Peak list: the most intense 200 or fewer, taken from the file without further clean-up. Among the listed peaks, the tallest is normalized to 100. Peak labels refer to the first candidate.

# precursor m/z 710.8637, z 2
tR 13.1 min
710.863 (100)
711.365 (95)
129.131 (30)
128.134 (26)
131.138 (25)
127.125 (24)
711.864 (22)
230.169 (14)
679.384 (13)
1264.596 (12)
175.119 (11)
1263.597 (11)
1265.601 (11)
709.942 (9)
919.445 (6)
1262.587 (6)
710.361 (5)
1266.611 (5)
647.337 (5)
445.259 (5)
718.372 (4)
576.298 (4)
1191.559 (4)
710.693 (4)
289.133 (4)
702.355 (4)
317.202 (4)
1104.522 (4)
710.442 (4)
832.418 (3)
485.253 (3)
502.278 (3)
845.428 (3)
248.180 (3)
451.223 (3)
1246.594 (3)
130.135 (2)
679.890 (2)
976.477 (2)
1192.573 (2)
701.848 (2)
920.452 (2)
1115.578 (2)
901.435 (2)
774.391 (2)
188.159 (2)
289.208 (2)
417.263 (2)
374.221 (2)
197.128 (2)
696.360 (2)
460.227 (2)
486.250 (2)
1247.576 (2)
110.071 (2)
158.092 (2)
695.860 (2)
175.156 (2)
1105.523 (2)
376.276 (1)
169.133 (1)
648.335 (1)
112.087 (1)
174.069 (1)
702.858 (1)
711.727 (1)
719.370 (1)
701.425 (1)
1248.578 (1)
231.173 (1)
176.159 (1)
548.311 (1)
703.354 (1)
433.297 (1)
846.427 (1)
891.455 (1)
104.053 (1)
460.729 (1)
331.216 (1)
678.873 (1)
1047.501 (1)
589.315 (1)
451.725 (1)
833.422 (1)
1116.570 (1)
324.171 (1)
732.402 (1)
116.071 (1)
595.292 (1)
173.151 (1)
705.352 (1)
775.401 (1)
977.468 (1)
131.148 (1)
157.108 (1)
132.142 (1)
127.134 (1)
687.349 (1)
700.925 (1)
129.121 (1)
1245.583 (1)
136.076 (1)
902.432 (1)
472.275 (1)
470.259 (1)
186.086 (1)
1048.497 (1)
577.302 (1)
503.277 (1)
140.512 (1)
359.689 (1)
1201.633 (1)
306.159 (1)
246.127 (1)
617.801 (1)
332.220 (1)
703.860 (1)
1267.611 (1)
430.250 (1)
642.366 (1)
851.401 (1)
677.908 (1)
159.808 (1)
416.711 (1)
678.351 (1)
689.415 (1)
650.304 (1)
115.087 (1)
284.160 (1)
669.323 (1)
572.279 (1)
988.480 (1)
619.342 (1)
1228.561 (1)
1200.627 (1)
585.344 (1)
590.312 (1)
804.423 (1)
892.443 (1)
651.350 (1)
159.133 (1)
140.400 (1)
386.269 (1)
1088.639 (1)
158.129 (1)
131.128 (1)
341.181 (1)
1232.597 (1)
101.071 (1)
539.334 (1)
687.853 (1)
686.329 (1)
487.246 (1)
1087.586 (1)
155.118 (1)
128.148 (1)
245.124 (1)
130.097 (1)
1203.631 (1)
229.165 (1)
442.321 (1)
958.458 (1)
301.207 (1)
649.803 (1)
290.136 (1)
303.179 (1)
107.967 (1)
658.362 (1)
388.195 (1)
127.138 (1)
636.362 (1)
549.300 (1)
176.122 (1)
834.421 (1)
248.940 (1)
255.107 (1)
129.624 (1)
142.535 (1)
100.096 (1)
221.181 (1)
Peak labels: y1 +R = 175.119, y2 +M = 306.159, y4 +PV = 502.278, y5 +S = 589.315, y7 +AN = 774.391, y8 +A = 845.428, y9 +M = 976.477, y10 +A = 1047.501, y11 +G = 1104.522, b1 +(tmt)-S = 317.202, b2 +G = 374.221, b3 +A = 445.259, b4 +M = 576.298, b5 +A = 647.337, b6 +A = 718.372, b7 +N = 832.418, b8 +S = 919.445, b10 +PV = 1115.578, b11 +M = 1246.594, y1-H2O = 157.108, y1-NH3 = 158.092, y2-NH3 = 289.133, y3-NH3 = 388.195, y4-NH3 = 485.253, y5-NH3 = 572.279, y6-NH3 = 686.329, y9-H2O = 958.458, b8-H2O = 901.435, a1 = 289.208, a3 = 417.263, a5 = 619.342, a7 = 804.423, a8 = 891.455, p-H2O^2+ = 701.848, p-NH3^2+ = 702.355, p^2+ = 710.863, int PV-CO = 169.133, int AN = 186.086, int PV = 197.128, int SPV = 284.160, Imm-M = 104.053, Imm-R-NH3 = 112.087, whole tag = 230.169, reporter = 127.125, reporter = 127.134, reporter = 127.138, reporter = 128.134, reporter = 129.131, reporter = 130.135, reporter = 131.138, reporter = 131.148, reporter iso1 = 132.142, y1 iso1 = 176.122, whole tag iso1 = 231.173, y2-NH3 iso1 = 290.136, y4 iso1 = 503.277, b4 iso1 = 577.302, b5 iso1 = 648.335, p-NH3^2+ iso1 = 702.858, p-NH3^2+ iso2 = 703.354, p-NH3^2+ iso3 = 703.860, p^2+ iso1 = 711.365, p^2+ iso2 = 711.864, b6 iso1 = 719.370, y7 iso1 = 775.401, b7 iso1 = 833.422, b7 iso2 = 834.421, y8 iso1 = 846.427, b8-H2O iso1 = 902.432, b8 iso1 = 920.452, y10 iso1 = 1048.497, y11 iso1 = 1105.523
Peptide: (tmt)-SGAMAANSPVMR - confident, 99%
Precursor error: -2.6 ppm
Intensity explained: 75%
Bond coverage: 10 of 11
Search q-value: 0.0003
Protein match: Phosphoribosylformylglycinamidine synthase subunit PurQ (purQ, A0A3T1CH84)
Protein positions: 62-73

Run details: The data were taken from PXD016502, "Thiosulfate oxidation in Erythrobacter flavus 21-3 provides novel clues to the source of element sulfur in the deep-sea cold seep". Organism(s): Qipengyuania flava. The study asks how the cold-seep bacterium Erythrobacter flavus 21-3, which lacks the Sox complex, oxidises thiosulfate and makes zero-valent sulfur. TMT proteomics compared cells grown in 2216E medium with or without 40 mM thiosulfate, harvested at 18 h and 36 h, in three biological replicates. Candidate genes were then tested with knockout mutants. Sample details: strain: 21-3; genome: CP032228; material: cells; genotype: wild type; medium: 2216E marine broth in artificial seawater. The protease here was trypsin. Acquired on Q Exactive Plus with HCD.